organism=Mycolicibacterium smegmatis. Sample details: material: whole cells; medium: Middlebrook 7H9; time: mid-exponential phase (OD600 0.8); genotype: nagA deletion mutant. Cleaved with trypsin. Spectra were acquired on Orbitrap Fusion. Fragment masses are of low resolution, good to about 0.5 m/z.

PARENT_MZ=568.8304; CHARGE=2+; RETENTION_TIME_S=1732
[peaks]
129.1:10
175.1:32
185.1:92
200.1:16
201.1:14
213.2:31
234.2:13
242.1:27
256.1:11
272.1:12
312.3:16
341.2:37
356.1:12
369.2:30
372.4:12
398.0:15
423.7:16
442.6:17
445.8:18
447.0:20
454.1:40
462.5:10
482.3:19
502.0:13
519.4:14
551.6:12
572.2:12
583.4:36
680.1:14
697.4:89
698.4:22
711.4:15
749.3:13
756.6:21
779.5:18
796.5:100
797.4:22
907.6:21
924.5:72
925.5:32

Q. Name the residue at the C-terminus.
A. Arginine, symbol R.

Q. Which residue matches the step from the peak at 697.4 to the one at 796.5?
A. The gap comes to 99.1. The residue that fits is valine (V), residue mass 99.1.

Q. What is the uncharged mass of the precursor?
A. 1135.646 Da; that is (m/z − 1.00728) times 2.

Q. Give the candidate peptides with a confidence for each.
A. VLQVNTLGHR (confident)

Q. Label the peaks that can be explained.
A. 175.1 y1, 185.1 a2, 213.2 b2, 312.3 y2, 341.2 b3, 369.2 y3, 482.3 y4, 519.4 y9++, 583.4 y5, 697.4 y6, 698.4 y6 iso1, 779.5 y7-NH3, 796.5 y7, 797.4 y7 iso1, 924.5 y8, 925.5 y8 iso1

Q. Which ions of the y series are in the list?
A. y1, y2, y3, y4, y5, y6, y7, y8 and y9.

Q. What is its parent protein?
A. Beta-lactamase (MSMEG_3040, A0QWR8), residues 32 to 41; it is shared, with other genes numbering 1.